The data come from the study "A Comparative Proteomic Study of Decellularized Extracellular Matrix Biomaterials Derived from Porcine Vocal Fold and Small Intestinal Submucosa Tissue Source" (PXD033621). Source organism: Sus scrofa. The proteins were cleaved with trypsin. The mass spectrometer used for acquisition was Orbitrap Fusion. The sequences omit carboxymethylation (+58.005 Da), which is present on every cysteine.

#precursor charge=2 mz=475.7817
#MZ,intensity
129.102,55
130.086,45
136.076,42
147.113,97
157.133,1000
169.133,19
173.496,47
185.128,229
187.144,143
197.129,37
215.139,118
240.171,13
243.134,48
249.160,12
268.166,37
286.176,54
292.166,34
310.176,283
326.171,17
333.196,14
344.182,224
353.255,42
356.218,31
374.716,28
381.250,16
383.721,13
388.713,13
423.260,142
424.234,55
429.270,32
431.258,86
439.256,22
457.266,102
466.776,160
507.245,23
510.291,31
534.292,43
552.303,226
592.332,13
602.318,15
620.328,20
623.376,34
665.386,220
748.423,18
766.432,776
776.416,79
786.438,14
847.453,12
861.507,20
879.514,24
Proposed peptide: ALTLEIYK (0.99)
Formula: C45H75N9O13
Bonds covered: 7 of 7
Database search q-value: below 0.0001
From protein: Creatine kinase M-type (CKM, Q5XLD3)
Taxon: Sus scrofa
Measured neutral mass: 949.549 Da
Order not fixed by the main ion series: none
Fragment ions:
a2+	157.133
y6+	766.432
y2+	310.176
b2+	185.128
y4+	552.303
internal TLE	344.182
y5+	665.386
precursor-H2O++	466.776
internal LT-CO	187.144
y3+	423.260
internal LT	215.139
internal LTLE	457.266
y1+	147.113
y7-H2O++	431.258
y1-H2O+	129.102
b3+	286.176
internal LE	243.134
y1-NH3+	130.086
y4-H2O+	534.292
imm. Y	136.076
internal LT-H2O	197.129
b3-H2O+	268.166
y2-H2O+	292.166
b6-H2O+	623.376
internal LEI	356.218
b5-H2O+	510.291
y6-H2O++	374.716
y7+	879.514
y7-H2O+	861.507
y6-H2O+	748.423
internal TLE-H2O	326.171
b4-H2O+	381.250
y5++	333.196
b7-H2O+	786.438
y6++	383.721